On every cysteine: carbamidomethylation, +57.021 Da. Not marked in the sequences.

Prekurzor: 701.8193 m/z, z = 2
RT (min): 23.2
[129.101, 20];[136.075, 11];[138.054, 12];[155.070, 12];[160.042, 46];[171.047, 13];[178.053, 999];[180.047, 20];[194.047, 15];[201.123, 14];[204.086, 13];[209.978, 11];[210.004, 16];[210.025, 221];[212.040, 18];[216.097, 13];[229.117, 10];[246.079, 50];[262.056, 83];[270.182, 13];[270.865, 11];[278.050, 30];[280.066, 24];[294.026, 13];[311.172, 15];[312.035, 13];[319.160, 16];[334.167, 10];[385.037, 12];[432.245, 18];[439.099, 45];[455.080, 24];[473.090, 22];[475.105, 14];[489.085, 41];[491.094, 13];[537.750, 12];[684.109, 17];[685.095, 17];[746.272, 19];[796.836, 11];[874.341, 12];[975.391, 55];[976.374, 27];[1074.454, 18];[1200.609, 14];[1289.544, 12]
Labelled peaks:
- y1-H2O, 129.101
- Imm-Y, 136.075
- b2, 201.123
- b3-H2O, 311.172
- y6, 874.341
- y7, 975.391
- y8, 1074.454
- y10, 1289.544
Proposed peptide: LSQVTQECM[Oxidation]YK
Chance of being right: 90%
Modified residues: oxidation on M9
Molecular formula: C58H95N15O21S2
Monoisotopic mass: 1401.6268 Da
Share of listed intensity explained: 7%
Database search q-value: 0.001
Order taken from the database: Q6-K11

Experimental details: Protein cleavage by trypsin. The mass spectrometer used was LTQ Orbitrap Elite, with HCD as the fragmentation method.